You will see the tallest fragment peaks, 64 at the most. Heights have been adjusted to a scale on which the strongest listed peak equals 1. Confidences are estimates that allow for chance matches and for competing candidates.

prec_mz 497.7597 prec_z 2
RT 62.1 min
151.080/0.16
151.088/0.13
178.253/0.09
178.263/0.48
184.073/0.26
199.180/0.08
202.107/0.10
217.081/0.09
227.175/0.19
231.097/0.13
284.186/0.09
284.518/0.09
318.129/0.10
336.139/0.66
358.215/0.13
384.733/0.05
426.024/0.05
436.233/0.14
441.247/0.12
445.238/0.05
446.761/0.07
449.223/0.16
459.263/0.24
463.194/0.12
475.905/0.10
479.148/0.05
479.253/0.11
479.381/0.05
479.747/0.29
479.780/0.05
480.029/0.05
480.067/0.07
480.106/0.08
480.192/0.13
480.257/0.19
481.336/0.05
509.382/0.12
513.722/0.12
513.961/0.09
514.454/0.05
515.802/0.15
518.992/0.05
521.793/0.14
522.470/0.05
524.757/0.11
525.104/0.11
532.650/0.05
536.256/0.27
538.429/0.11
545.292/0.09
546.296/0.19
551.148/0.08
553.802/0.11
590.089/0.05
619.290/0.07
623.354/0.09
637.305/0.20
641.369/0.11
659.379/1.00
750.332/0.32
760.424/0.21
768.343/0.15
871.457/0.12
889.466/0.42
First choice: LLMTSLTES, very strong
Calculated monoisotopic mass: 993.5052 Da
Backbone bonds with an ion: 7 of 8
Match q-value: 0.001
From protein: Leucine-rich repeat neuronal protein 1 (LRRN1, Q6UXK5)
Order not shown by the fragments: none
Ions assigned:
ion	m/z
a_2	199.18
y_2-H2O	217.08
b_2	227.18
TE internal	231.10
y_3-H2O	318.13
y_3	336.14
b_3	358.22
y_4	449.22
b_4	459.26
y_5	536.26
b_5	546.30
y_6-H2O	619.29
y_6	637.31
b_6-H2O	641.37
b_6	659.38
y_7-H2O	750.33
b_7	760.42
y_7	768.34
b_8-H2O	871.46
b_8	889.47

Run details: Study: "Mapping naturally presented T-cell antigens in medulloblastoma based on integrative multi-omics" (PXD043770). The sample is from Homo sapiens. Recorded for this sample: material: brain tumor tissue; clinical group: medulloblastoma; extract: HLA class I immunoprecipitation (W6/32). Proteolytic digestion was not part of the sample preparation. Note that the data were acquired on Orbitrap Fusion Lumos with CID fragmentation.